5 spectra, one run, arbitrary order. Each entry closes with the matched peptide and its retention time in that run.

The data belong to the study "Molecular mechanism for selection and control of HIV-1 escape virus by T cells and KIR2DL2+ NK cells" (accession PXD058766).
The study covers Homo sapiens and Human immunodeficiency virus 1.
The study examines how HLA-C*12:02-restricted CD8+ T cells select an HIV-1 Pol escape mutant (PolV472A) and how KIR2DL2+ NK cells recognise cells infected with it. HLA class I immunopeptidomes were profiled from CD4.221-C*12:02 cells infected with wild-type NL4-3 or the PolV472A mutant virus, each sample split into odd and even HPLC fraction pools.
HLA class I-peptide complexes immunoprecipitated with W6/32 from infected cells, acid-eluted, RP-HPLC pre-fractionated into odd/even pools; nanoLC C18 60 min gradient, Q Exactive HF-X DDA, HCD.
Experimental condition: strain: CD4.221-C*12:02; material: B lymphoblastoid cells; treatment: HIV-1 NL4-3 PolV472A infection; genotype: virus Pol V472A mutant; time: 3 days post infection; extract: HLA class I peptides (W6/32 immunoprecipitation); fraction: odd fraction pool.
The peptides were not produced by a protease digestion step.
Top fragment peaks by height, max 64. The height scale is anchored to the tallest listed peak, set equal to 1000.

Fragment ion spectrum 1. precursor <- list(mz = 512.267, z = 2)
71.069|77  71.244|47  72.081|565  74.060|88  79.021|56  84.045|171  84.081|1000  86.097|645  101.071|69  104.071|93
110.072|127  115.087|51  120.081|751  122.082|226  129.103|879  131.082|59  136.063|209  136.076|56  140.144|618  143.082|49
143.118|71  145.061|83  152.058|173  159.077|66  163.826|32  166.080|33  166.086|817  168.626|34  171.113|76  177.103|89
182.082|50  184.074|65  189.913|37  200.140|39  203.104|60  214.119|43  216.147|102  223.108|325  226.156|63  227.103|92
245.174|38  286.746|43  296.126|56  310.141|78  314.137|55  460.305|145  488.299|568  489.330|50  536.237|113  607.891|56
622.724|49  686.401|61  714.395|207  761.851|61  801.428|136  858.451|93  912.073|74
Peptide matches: {"RAFLPESGF": "95%"}
Interpreted peaks:
y1	166.086
F immonium	120.081
L/I immonium	86.097
b4	488.299
y2	223.108
b6	714.395
E-18 immonium	84.045
a4	460.305
b7	801.428
y5	536.237
b8	858.451
y3	310.141
a6	686.401
int. PES-18	296.126
int. PES	314.137
Eluted at 60.1 min

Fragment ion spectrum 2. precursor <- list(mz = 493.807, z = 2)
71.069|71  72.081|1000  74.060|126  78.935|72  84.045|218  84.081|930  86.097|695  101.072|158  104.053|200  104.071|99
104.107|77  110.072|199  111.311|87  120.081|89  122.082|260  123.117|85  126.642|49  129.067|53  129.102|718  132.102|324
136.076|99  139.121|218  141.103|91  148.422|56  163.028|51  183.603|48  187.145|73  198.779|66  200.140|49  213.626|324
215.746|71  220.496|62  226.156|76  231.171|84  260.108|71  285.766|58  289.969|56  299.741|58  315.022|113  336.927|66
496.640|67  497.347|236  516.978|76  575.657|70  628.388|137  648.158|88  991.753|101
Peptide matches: {"KAALIMQVL": "99%"}
Interpreted peaks:
V immonium	72.081
K-17 immonium	84.081
L/I immonium	86.097
y1	132.102
b5	497.347
Q-17 immonium	84.045
M immonium	104.053
Q immonium	101.072
b6	628.388
y2	231.171
b2	200.140
Eluted at 66.2 min

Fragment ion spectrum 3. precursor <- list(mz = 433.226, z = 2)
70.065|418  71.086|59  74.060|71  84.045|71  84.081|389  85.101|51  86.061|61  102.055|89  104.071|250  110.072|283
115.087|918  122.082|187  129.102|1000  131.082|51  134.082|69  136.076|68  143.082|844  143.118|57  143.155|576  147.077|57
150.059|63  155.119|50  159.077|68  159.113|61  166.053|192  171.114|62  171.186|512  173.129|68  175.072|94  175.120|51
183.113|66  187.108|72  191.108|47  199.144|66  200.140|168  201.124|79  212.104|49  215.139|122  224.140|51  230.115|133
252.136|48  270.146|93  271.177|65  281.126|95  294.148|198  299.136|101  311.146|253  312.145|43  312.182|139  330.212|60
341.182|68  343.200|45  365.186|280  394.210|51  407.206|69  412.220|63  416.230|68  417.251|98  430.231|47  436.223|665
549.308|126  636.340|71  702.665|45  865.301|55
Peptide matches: {"AASSIAAKM(ox)": "99%"}
Interpreted peaks:
a2	115.087
b2	143.082
y4	436.223
K-17 immonium	84.081
y3	365.186
y2	294.148
y1	166.053
b3	230.115
y5	549.308
b4-18	299.136
y1-64	102.055
y6	636.340
int. AAK	271.177
b5-18	412.220
b3-18	212.104
b5	430.231
int. SIAA	343.200
Eluted at 26.5 min

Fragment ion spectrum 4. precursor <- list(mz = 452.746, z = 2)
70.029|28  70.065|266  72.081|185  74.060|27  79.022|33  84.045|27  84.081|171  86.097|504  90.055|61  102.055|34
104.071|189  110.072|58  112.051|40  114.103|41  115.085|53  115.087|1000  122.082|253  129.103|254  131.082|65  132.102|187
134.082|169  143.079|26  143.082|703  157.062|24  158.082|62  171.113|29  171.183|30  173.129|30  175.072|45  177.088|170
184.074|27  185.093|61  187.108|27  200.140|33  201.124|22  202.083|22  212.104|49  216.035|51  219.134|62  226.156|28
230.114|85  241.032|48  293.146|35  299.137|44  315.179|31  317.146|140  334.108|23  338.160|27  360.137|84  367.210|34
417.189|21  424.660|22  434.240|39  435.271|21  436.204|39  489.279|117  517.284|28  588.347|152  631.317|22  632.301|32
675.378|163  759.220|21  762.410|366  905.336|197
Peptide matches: {"AASSVRSNL": "99%"}
Interpreted peaks:
a2	115.087
b2	143.082
L/I immonium	86.097
y7	762.410
y1	132.102
V immonium	72.081
y6	675.378
y5	588.347
b4	317.146
y4	489.279
b3	230.114
b3-18	212.104
int. SS	175.072
b4-18	299.137
int. SV	187.108
int. SS-18	157.062
int. SN	202.083
Eluted at 32.0 min

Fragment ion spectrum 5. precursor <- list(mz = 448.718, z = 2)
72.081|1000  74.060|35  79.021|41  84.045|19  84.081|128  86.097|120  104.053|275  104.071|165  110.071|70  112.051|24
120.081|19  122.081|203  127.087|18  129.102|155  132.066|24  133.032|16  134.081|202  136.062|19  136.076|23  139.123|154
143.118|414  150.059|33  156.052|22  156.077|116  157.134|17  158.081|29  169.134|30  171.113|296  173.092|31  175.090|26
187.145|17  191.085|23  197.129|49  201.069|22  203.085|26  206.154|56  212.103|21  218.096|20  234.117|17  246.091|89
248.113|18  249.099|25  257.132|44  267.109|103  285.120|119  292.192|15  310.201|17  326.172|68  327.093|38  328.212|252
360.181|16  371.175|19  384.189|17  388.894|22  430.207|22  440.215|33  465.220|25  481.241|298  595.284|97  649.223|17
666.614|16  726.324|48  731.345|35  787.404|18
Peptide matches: {"VAMNPVEH": "99%"}
Interpreted peaks:
V immonium	72.081
a2	143.118
y4	481.241
b2	171.113
M immonium	104.053
y2	285.120
y1	156.077
y2-18	267.109
y5	595.284
int. MN	246.091
H immonium	110.071
int. PVE	326.172
int. PV	197.129
y6	726.324
int. NPVE	440.215
int. PV-28	169.134
int. AM-28	175.090
int. AM	203.085
int. NP	212.103
int. MN-28	218.096
E-18 immonium	84.045
y3	384.189
Eluted at 38.1 min